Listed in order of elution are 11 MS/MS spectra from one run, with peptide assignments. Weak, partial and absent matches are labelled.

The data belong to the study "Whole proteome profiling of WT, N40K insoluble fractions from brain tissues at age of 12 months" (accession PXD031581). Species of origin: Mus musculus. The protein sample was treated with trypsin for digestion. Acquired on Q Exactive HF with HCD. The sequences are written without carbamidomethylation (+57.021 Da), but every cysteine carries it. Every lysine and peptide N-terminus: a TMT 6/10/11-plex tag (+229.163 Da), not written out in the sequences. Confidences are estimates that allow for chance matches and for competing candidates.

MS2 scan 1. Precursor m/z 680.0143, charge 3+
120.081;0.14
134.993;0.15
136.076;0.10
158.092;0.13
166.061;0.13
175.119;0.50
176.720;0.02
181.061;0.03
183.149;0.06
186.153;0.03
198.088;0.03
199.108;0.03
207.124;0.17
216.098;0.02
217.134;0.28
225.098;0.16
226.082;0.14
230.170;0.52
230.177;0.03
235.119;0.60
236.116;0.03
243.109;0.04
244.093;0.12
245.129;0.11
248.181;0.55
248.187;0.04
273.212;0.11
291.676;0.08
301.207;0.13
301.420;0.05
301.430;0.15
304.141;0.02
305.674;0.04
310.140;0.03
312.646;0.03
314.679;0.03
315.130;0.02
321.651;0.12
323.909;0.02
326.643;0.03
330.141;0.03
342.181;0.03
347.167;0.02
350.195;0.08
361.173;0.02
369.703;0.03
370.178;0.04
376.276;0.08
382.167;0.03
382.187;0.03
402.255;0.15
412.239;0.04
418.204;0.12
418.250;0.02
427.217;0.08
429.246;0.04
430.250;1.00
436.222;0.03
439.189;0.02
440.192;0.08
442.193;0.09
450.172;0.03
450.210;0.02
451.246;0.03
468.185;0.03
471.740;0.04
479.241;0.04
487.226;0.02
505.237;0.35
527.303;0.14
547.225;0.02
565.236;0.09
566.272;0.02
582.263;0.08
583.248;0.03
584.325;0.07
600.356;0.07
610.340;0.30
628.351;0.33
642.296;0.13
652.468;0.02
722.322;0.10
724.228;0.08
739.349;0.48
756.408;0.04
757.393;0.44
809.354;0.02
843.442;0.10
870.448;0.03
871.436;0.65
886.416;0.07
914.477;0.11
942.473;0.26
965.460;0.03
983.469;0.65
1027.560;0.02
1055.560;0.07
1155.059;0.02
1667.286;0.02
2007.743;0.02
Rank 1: AEPTQN[+0.9840]ALPFPHSAGDR - tentative, 55%; AEPTQ[+0.9840]NALPFPHSAGDR - tentative, 40%
The doubt is over which residue is modified.
Neutral mass: 2037.021 Da
Assigned peaks, taking the likeliest candidate: 430.250: b2; 983.469: y9; 871.436: b6; 235.119: internal PH; 230.170: whole tag; 175.119: y1; 739.349: y7; 505.237: y5; 628.351: b4; 610.340: b4-H2O; 217.134: internal PF-CO; 942.473: b7; 207.124: internal PH-CO; 225.098: internal HS; 402.255: a2; 120.081: F immonium; 527.303: b3; 642.296: y6; 158.092: y1-NH3; 301.207: b1; 418.204: y4; 244.093: internal QN[+0.9840]; 321.651: y6(2+); 273.212: a1; 914.477: a7; 245.129: internal PF; 843.442: a6; 722.322: y7-NH3; 565.236: internal PHSAGD; 442.193: internal PTQN[+0.9840]; 600.356: a4; 886.416: y8; 1055.560: b8; 412.239: b2-H2O; 756.408: b5; 479.241: internal PFPH; 429.246: internal ALPF; 370.178: y7(2+); 342.181: internal PFP; 382.187: internal FPH; 312.646: y6-H2O(2+); 199.108: internal PT; 330.141: y3-NH3; 965.460: y9-H2O; 198.088: internal SAG-H2O; 450.210: internal PHSAG; 315.130: internal QN[+0.9840]A; 1027.560: a8; 487.226: y5-H2O; 566.272: internal PFPHS; 216.098: internal SAG; 347.167: y3; 361.173: y7-H2O(2+)

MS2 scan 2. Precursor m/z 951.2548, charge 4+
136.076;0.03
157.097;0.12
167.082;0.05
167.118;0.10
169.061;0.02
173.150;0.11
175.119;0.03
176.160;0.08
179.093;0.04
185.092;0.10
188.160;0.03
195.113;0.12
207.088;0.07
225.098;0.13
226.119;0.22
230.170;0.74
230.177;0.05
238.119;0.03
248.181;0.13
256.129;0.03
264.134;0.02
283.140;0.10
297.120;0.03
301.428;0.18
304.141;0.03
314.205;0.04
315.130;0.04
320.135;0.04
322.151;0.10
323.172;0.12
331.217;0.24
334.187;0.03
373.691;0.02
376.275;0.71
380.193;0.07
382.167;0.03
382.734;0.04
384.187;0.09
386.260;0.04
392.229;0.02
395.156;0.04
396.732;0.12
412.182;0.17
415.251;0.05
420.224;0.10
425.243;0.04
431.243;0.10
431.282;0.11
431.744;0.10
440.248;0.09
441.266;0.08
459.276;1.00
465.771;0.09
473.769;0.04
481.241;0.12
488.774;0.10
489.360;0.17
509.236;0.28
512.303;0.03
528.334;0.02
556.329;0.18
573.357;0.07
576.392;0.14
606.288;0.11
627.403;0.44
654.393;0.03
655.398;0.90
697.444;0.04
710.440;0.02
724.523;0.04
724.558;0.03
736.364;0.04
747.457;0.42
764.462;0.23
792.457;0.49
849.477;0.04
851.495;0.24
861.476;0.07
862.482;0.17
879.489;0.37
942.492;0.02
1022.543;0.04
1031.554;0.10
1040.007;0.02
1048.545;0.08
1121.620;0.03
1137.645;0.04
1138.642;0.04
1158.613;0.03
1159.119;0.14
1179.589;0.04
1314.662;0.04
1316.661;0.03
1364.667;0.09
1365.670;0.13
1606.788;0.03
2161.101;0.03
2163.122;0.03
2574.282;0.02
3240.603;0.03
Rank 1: TQPVHSPPPQGEPSAPKLEGQMGEDGNSIK isolated at M+2 - fairly confident, 95%
Modified residues: only the fixed ones; Matched intensity: 82%; Neutral mass: 3800.990 Da (M+2 peak)
Assigned peaks: 459.276: b2; 655.398: b4; 230.170: whole tag; 376.275: y1; 792.457: b5; 627.403: a4; 747.457: y5; 879.489: b6; 509.236: internal PPQGE; 331.217: b1; 851.495: a6; 764.462: a5; 226.119: internal QP; 556.329: b3; 862.482: y6; 412.182: internal PQGE; 489.360: y2; 576.392: y3; 1159.119: y18(2+) M+1; 225.098: internal HS; 1365.670: y11 M+1; 195.113: internal PP; 396.732: b5(2+); 323.172: internal PPQ; 157.097: internal SP-CO; 431.282: a2; 606.288: internal PPPQGE; 420.224: internal PPPQ; 185.092: internal SP; 431.744: y6(2+); 167.118: internal PP-CO; 431.243: b6-H2O(2+); 488.774: b7(2+); 322.151: internal HSP; 283.140: internal PQG; 1364.667: y11; 440.248: b6(2+); 1048.545: y8; 441.266: b2-H2O; 380.193: internal PPQG; 207.088: internal HS-H2O; 861.476: b6-H2O; 167.082: internal SP-H2O; 1022.543: y15-NH3(2+); 697.444: internal PKLE; 315.130: internal QGE; 1179.589: y9; 1158.613: y18(2+); 256.129: internal PSA; 297.120: internal QGE-H2O; 334.187: internal PVH; 304.141: internal HSP-H2O; 238.119: internal PSA-H2O; 1606.788: y13; 528.334: a3; 710.440: internal PSAPK

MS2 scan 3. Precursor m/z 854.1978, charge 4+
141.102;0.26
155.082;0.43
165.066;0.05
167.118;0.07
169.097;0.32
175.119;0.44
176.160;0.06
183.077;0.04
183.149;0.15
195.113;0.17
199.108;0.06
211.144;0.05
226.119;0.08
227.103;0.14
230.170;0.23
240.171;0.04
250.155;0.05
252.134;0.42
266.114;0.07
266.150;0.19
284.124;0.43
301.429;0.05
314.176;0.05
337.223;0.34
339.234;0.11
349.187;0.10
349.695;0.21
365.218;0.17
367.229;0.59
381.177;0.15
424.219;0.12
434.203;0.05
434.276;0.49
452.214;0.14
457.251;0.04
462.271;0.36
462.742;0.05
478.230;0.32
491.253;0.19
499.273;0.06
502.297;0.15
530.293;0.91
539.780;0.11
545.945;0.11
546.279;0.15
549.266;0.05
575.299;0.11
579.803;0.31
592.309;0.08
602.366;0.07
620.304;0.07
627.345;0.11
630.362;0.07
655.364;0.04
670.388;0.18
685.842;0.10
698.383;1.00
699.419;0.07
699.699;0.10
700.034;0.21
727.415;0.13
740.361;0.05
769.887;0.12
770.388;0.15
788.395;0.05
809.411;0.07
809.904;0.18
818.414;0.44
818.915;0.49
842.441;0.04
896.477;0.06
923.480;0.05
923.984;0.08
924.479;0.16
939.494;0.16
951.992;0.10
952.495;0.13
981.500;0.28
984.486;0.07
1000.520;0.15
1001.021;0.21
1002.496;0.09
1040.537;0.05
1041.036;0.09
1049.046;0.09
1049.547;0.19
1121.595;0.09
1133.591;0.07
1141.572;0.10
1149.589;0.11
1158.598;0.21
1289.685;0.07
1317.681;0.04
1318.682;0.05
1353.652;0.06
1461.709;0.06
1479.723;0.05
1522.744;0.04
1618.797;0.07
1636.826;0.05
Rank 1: HYPAPEGPAPAPPGPLPPAPN[+0.9840]SGTGPSGVAGGRR - confident, 99%
Modified residues: deamidation on N21; Error: +4.1 ppm; Matched intensity: 84%; Neutral mass: 3412.762 Da
Assigned peaks: 698.383: b4; 530.293: b2; 367.229: b1; 818.915: y18(2+) M+1; 175.119: y1; 818.414: y18(2+); 284.124: internal PEG; 155.082: internal GP; 252.134: internal PPG; 462.271: internal PPGPL; 478.230: internal PPAPN[+0.9840]; 169.097: internal PA; 579.803: y13(2+); 981.500: b7; 141.102: internal PA-CO; 230.170: whole tag; 1001.021: y22(2+) M+1; 349.695: b4(2+); 700.034: y23(3+) M+1; 1158.598: y13; 266.150: internal PAP; 1049.547: y23(2+) M+1; 491.253: b7(2+); 809.904: y18-NH3(2+); 670.388: a4; 195.113: internal PP; 365.218: internal PGPL; 924.479: b6; 183.149: internal PL-CO; 381.177: internal PEGP; 770.388: y17(2+) M+1; 502.297: a2; 1000.520: y22(2+); 546.279: y18(3+) M+1; 227.103: internal PE; 452.214: internal PAPEG; 952.495: y21(2+) M+1; 769.887: y17(2+); 1149.589: b9; 545.945: y18(3+); 339.234: a1; 627.345: b3; 575.299: b9(2+); 539.780: b8(2+); 685.842: y15(2+); 349.187: internal PPGP; 699.699: y23(3+); 951.992: y21(2+); 1141.572: y13-NH3; 1121.595: a9; 1049.046: y23(2+); 1041.036: y23-NH3(2+) M+1; 226.119: internal GPA; 923.984: y20(2+) M+1; 1618.797: y18-NH3; 1289.685: a11; 167.118: internal PP-CO; 809.411: y18-H2O(2+); 266.114: internal PEG-H2O; 896.477: y10-NH3; 499.273: y5-NH3; 1353.652: y15-NH3; 199.108: internal PE-CO; 1318.682: b11 M+1; 1040.537: y23-NH3(2+); 314.176: b3(2+); 211.144: internal PL; 462.742: b6(2+); 549.266: internal PAPEGP; 923.480: y20(2+); 655.364: y7-NH3; 1317.681: b11; 457.251: y10(2+)

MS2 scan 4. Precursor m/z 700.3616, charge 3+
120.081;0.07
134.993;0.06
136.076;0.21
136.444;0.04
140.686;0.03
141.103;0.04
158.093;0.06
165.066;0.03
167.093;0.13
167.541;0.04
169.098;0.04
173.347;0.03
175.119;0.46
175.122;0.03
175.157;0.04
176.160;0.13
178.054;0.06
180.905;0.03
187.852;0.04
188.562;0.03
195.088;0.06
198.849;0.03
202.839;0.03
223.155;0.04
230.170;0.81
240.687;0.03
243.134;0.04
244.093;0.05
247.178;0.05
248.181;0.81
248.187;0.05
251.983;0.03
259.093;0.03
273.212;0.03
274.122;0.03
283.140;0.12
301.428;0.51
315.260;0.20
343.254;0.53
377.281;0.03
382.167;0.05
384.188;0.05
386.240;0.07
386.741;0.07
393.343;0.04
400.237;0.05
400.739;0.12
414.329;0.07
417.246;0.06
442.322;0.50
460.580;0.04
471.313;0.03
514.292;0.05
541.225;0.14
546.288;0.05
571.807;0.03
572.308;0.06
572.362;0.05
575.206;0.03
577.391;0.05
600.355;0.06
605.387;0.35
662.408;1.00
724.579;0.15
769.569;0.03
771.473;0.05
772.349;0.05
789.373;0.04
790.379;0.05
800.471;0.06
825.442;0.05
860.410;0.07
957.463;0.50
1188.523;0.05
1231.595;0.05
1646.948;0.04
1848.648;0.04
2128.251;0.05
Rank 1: IVYGHLDDPANQ[+0.9840]EIER - fairly confident, 85%; IVYGHLDDPAN[+0.9840]QEIER - doubtful, 15%
The doubt is over which residue is modified.
Modified residues: deamidation on Q12; Error: +4.6 ppm; Matched intensity: 61%; Neutral mass: 2098.063 Da
Assigned peaks, taking the likeliest candidate: 662.408: b4; 230.170: whole tag; 343.254: b1; 442.322: b2; 957.463: y8; 175.119: y1; 605.387: b3; 136.076: Y immonium; 315.260: a1; 541.225: internal PANQ[+0.9840]E; 167.093: internal GH-CO; 283.140: internal PAN; 414.329: a2; 860.410: y7; 158.093: y1-NH3; 195.088: internal GH; 417.246: y3; 514.292: b7(2+); 577.391: a3; 400.237: b5(2+); 772.349: y6-NH3; 244.093: internal NQ[+0.9840]; 546.288: y4; 141.103: internal PA-CO; 243.134: internal EI; 169.098: internal PA; 789.373: y6; 571.807: b8(2+); 259.093: internal Q[+0.9840]E

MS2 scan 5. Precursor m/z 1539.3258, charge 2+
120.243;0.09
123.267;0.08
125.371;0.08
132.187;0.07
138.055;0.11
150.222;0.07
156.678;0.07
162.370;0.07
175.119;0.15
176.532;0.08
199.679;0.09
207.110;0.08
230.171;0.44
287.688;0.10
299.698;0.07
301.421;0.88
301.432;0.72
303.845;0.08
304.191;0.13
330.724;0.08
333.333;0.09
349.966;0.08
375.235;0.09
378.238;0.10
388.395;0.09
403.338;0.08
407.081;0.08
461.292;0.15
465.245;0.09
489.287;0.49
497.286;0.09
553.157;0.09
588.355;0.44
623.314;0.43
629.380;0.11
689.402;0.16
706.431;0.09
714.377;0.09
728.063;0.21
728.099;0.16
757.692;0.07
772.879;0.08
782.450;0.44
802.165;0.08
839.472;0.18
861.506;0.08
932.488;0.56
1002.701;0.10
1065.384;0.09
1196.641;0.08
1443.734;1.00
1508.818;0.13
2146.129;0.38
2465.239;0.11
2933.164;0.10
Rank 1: TGTVTQDPVQANQPLTQ[+0.9840]QTPNPGVSLR - doubtful, 25%; TGTVTQDPVQANQPLTQQ[+0.9840]TPNPGVSLR - doubtful, 25%; TGTVTQDPVQANQPLTQQTPNPGVSLR isolated at M+1 - doubtful, 15%; TGTVTQDPVQAN[+0.9840]QPLTQQTPNPGVSLR - doubtful, 15%; something else - doubtful, 20%
The 1 Da shift has two readings: isotope or deamidation.
Neutral mass: 3076.637 Da
Assigned peaks, taking the likeliest candidate: 932.488: b7; 489.287: b3; 230.171: whole tag; 588.355: b4; 2146.129: y20; 839.472: y8; 689.402: b5; 175.119: y1; 461.292: a3; 1508.818: y14; 465.245: internal PNPGV; 375.235: y3

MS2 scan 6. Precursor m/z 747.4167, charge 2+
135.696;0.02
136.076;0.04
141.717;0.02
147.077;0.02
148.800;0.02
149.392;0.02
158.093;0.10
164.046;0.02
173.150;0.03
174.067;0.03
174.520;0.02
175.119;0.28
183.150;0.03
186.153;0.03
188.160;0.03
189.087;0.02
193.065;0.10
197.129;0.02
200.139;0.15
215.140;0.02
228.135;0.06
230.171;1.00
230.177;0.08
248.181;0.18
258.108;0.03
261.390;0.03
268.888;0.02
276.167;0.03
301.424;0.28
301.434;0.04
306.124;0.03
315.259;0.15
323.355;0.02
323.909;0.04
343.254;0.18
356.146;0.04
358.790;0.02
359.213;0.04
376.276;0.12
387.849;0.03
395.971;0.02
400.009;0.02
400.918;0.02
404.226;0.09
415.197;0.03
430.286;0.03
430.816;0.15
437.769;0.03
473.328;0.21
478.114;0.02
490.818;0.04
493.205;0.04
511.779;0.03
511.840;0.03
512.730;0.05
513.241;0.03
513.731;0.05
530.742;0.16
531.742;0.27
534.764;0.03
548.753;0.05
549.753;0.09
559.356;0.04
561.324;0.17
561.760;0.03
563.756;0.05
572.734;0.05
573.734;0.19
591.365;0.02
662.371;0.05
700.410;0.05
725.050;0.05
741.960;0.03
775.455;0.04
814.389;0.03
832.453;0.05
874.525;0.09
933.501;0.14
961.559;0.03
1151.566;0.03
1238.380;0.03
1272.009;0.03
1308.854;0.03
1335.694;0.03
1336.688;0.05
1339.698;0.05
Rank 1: LW[+31.9898]TLVSEQTR - fairly confident, 90%
Modified residues: dioxidation on W2; Error: +6.7 ppm; Matched intensity: 38%; Neutral mass: 1492.819 Da
Assigned peaks: 230.171: whole tag; 175.119: y1; 343.254: b1; 561.324: b2; 315.259: a1; 933.501: y8; 158.093: y1-NH3; 874.525: b5; 404.226: y3; 662.371: b3; 832.453: y7; 775.455: b4; 1151.566: y9; 276.167: y2; 961.559: b6

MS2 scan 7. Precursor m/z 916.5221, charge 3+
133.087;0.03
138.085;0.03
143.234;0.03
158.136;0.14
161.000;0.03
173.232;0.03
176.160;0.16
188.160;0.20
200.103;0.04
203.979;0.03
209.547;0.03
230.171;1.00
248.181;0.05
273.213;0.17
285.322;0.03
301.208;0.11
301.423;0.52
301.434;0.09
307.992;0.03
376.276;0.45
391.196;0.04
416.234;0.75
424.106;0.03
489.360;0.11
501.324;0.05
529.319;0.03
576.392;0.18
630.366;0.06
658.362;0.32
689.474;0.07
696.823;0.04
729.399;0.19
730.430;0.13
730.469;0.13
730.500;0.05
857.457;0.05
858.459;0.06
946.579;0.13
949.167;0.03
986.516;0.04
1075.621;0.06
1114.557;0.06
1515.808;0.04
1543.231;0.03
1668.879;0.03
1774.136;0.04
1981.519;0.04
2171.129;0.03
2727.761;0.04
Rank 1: ADLEAQQESLKEEQLSLK isolated at M+1 - confident, 99%
Modified residues: only the fixed ones; Matched intensity: 64%; Neutral mass: 2746.544 Da (M+1 peak)
Assigned peaks: 230.171: whole tag; 416.234: b2; 376.276: y1; 658.362: b4; 729.399: b5; 576.392: y3; 273.213: a1; 946.579: y6; 489.360: y2; 301.208: b1; 689.474: y4; 858.459: b6 M+1; 1075.621: y7; 630.366: a4; 1114.557: b8; 857.457: b6; 501.324: a3; 200.103: internal AQ; 529.319: b3

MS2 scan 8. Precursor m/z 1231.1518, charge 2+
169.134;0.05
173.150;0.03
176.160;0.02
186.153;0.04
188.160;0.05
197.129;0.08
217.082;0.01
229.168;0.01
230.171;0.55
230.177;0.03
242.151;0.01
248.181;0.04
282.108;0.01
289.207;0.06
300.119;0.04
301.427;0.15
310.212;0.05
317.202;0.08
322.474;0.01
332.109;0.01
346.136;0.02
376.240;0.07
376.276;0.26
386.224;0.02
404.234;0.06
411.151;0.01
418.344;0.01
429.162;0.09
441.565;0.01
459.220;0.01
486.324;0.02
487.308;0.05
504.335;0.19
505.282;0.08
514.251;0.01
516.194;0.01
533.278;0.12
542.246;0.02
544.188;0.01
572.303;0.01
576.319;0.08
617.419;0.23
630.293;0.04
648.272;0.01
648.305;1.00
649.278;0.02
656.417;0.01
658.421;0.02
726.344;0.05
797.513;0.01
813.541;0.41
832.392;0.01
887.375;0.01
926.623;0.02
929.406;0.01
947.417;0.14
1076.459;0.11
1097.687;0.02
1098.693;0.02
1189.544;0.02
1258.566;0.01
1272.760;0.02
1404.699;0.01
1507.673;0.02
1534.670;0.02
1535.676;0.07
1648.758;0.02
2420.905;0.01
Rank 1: SSEDPSDEISSGNIPVLQK isolated at M+1 - confident, 99%
Modified residues: only the fixed ones; Matched intensity: 84%; Neutral mass: 2460.289 Da (M+1 peak)
Assigned peaks: 648.305: b4; 230.171: whole tag; 813.541: y5; 376.276: y1; 617.419: y3; 504.335: y2; 947.417: b7; 533.278: b3; 1076.459: b8; 429.162: internal SEDP; 197.129: internal PV; 317.202: b1; 505.282: a3; 376.240: a2; 1535.676: b13 M+1; 404.234: b2; 289.207: a1; 310.212: internal IPV; 487.308: y2-NH3; 169.134: internal PV-CO; 630.293: b4-H2O; 300.119: internal DPS; 1189.544: b9; 542.246: internal PSDEI; 1098.693: y8 M+1; 386.224: b2-H2O; 1097.687: y8; 346.136: internal SSGN; 1534.670: b13; 926.623: y6; 486.324: y2-H2O; 282.108: internal DPS-H2O; 1258.566: b10-H2O; 242.151: internal LQ; 929.406: b7-H2O; 332.109: internal SED; 832.392: b6; 217.082: internal SE

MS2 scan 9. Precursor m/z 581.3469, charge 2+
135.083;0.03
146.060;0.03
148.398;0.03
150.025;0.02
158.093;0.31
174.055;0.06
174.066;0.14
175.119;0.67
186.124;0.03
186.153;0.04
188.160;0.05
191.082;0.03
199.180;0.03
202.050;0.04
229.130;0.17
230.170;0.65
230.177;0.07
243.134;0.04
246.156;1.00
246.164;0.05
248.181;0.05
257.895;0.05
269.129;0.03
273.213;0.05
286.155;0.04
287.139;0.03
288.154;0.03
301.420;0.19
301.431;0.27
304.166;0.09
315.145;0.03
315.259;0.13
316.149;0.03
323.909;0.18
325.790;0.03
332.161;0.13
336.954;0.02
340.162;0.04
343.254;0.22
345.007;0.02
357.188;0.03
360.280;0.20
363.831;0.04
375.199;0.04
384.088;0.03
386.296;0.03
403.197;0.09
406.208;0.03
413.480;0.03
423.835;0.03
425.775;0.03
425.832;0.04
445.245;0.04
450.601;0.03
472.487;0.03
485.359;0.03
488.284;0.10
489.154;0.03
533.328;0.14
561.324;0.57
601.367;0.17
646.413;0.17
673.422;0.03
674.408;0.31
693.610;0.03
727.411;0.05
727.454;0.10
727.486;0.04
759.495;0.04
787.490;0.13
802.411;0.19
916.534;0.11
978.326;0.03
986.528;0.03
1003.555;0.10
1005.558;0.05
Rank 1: LW[+31.9898]IIEAR - fairly confident, 90%
Modified residues: dioxidation on W2; Error: +3.1 ppm; Matched intensity: 66%; Neutral mass: 1160.679 Da
Assigned peaks: 246.156: y2; 175.119: y1; 230.170: whole tag; 561.324: b2; 158.093: y1-NH3; 674.408: b3; 343.254: b1; 802.411: y6-NH3; 646.413: a3; 229.130: y2-NH3; 601.367: y5; 533.328: a2; 315.259: a1; 787.490: b4; 332.161: internal W[+31.9898]I; 916.534: b5; 488.284: y4; 304.166: internal W[+31.9898]I-CO; 243.134: internal IE; 759.495: a4; 445.245: internal W[+31.9898]II; 375.199: y3; 357.188: y3-H2O

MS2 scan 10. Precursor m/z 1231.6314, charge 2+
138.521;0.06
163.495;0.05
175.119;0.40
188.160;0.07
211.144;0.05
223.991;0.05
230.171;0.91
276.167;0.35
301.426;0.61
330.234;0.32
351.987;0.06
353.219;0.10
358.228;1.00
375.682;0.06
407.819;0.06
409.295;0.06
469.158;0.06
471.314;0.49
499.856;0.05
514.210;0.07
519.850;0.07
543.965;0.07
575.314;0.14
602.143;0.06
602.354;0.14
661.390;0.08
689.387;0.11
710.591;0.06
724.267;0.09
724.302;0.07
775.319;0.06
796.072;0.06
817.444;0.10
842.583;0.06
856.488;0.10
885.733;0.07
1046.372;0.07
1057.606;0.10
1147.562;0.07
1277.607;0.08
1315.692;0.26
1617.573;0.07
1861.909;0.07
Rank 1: QLMSQSQDEELSPLAAVETR isolated at M+1 - confident, 99%
Modified residues: only the fixed ones; Matched intensity: 63%; Neutral mass: 2461.248 Da (M+1 peak)
Assigned peaks: 358.228: b1; 230.171: whole tag; 471.314: b2; 175.119: y1; 276.167: y2; 330.234: a1; 602.354: b3; 575.314: y5; 689.387: b4; 817.444: b5; 353.219: internal PLAA; 856.488: y8; 661.390: a4; 1147.562: b8; 211.144: internal PL

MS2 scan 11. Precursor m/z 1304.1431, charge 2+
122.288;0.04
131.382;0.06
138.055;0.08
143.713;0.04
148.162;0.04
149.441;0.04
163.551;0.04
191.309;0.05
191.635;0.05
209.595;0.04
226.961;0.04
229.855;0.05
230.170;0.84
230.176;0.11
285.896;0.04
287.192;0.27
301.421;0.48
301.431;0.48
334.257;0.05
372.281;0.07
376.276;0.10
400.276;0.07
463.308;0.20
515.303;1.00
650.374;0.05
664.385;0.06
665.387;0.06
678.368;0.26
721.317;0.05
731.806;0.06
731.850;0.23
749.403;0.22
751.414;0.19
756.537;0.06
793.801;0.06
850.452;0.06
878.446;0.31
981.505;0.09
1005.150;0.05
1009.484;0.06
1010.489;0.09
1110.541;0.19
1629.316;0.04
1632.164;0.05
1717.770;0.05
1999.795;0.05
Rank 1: GLDYAEMTATTLETESSNSK isolated at M+1 - fairly confident, 90%
Modified residues: only the fixed ones; Matched intensity: 63%; Neutral mass: 2606.272 Da (M+1 peak)
Assigned peaks: 515.303: b3; 230.170: whole tag; 878.446: b6; 287.192: b1; 678.368: b4; 749.403: b5; 463.308: y2; 751.414: y5; 1110.541: b8; 376.276: y1; 981.505: y7; 1010.489: b7 M+1; 372.281: a2; 400.276: b2; 850.452: a6; 665.387: y4 M+1; 664.385: y4; 1009.484: b7; 650.374: a4